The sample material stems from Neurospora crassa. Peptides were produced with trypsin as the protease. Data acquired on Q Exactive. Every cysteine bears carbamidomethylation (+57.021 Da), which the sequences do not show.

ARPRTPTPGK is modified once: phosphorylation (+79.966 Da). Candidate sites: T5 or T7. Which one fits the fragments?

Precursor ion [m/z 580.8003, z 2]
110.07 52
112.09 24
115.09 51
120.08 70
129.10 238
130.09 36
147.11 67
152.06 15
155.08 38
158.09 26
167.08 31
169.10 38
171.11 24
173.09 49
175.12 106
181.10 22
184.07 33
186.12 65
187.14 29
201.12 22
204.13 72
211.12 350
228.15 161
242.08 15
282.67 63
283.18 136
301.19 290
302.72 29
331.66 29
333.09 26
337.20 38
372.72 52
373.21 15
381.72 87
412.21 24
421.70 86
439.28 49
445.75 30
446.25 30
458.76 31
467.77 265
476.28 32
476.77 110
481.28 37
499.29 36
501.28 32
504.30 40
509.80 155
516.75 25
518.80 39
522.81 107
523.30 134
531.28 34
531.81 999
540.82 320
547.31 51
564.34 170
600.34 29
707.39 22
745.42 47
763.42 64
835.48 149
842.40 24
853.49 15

Site assignment: T5 (ARPRT[+79.9663]PTPGK). T5 accounts for b5^2+ at 331.66 and y5 at 499.29, which T7 cannot do.

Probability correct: 0.99
Assignments:
- R-17 immonium, 112.09
- y1-18, 129.10
- y1-17, 130.09
- y1, 147.11
- int(PG), 155.08
- y2-18, 186.12
- y2, 204.13
- b2-17, 211.12
- b2, 228.15
- b5-98^2+, 282.67
- y3-18, 283.18
- y3, 301.19
- b5^2+, 331.66
- b7-98^2+, 381.72
- b7-18^2+, 421.70
- b9-98^2+, 458.76
- y5, 499.29
- p-98^2+, 531.81
- b5-98, 564.34
- y8-98, 835.48
- b7-18, 842.40